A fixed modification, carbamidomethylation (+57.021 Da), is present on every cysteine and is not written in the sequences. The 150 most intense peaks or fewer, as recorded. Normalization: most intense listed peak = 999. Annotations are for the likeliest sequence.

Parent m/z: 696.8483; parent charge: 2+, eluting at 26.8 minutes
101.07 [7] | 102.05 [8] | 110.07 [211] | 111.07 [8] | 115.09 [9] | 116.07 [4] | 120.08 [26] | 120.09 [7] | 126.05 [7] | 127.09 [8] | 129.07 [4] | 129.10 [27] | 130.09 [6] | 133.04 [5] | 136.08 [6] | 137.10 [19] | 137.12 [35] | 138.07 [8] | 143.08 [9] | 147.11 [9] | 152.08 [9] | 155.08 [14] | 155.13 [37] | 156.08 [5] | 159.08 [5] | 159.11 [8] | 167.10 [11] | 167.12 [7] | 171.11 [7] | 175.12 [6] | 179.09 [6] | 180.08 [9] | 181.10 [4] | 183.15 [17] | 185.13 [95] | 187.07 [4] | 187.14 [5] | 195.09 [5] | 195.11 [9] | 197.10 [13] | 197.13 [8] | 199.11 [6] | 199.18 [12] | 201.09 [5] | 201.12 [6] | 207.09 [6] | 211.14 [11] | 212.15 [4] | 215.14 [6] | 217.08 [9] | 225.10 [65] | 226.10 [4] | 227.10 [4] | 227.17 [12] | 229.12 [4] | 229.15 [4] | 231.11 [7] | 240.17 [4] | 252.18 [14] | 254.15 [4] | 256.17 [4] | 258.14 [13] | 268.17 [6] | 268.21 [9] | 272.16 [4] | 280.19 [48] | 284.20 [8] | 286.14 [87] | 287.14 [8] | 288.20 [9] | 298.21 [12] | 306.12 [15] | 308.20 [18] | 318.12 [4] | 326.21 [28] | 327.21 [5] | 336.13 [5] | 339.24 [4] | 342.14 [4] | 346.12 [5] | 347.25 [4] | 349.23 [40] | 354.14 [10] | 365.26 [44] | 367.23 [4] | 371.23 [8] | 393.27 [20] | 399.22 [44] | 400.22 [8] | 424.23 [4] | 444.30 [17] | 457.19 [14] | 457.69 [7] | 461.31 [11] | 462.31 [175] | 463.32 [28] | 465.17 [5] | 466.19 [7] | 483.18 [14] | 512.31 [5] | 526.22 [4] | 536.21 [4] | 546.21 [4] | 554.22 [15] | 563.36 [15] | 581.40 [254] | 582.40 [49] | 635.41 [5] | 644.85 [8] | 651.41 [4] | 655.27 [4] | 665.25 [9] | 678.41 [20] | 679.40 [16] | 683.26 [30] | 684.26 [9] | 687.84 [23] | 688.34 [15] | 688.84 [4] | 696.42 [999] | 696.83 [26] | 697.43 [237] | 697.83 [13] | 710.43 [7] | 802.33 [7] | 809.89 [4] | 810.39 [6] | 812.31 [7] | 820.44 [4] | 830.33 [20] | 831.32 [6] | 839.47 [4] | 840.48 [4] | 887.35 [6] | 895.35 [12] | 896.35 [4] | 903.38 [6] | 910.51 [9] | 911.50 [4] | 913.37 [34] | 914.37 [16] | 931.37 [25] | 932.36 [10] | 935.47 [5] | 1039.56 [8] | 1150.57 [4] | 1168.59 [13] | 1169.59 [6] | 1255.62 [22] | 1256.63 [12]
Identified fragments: y1 +K[Label:13C(6)15N(2)] 155.13 | y2 +L 268.21 | y3 +P 365.26 | y4 +P 462.31 | y5 +T 563.36 | y6 +F 710.43 | y7 +E 839.47 | y8 +A 910.51 | y9 +E 1039.56 | y10 +E 1168.59 | y11 +S 1255.62 | b2 +HS 225.10 | b3 +E 354.14 | b4 +E 483.18 | b5 +A 554.22 | b6 +E 683.26 | b6(2+) 342.14 | b7 +F 830.33 | b8 +T 931.37 | b8(2+) 466.19 | y1-H2O 137.12 | y3-H2O 347.25 | y4-H2O 444.30 | y10-H2O 1150.57 | b2-H2O 207.09 | b3-H2O 336.13 | b4-H2O 465.17 | b5-H2O 536.21 | b6-H2O 665.25 | b7-H2O 812.31 | b8-H2O 913.37 | b8-H2O(2+) 457.19 | a2 197.10 | a5 526.22 | a6 655.27 | a7 802.33 | a8 903.38 | parent-H2O(2+) 687.84 | internal PP-CO 167.12 | internal TP-CO 171.11 | internal TP-H2O 181.10 | internal PL-CO 183.15 | internal PP 195.11 | internal TP 199.11 | internal EA 201.09 | internal PL 211.14 | internal SE 217.08 | internal PPL 308.20 | internal SEE 346.12 | imm(E) 102.05 | imm(H) 110.07 | imm(F) 120.08 | imm(H) 13C 111.07 | internal PL 13C 212.15 | b2 13C 226.10 | b8-H2O(2+) 13C 457.69 | y4 13C 463.32 | b6 13C 684.26 | parent-H2O(2+) 13C 688.34 | parent-H2O(2+) 13C2 688.84 | b7 13C 831.32 | y7 13C 840.48 | y8 13C 911.50 | b8-H2O 13C 914.37 | y10 13C 1169.59 | y11 13C 1256.63
Candidate: HSEEAEFTPPLK[Label:13C(6)15N(2)] (confidence 0.99)
Elemental formula: C56[13C]6H93N13[15N]2O21
Precursor mass error: +0.6 ppm
Explained intensity: 33%
Cleavages seen: 11 of 11
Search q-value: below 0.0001
Protein: DNA-directed RNA polymerase I subunit RPA43 (POLR1F, Q3B726)
Position in protein: 315-326
Organism: Homo sapiens
Neutral mass: 1391.682 Da
Order not fixed by the main ion series: none

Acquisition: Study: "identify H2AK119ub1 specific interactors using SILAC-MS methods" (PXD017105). Species sampled: Homo sapiens. Sample conditions: strain: HEK293T; material: nuclear extract pull-down; extract: mononucleosome pull-down, in-gel digest; bait: H2AK119ub1 mononucleosome and unmodified H2A mononucleosome mixed. Protease used: trypsin. These are HCD spectra acquired on Q Exactive.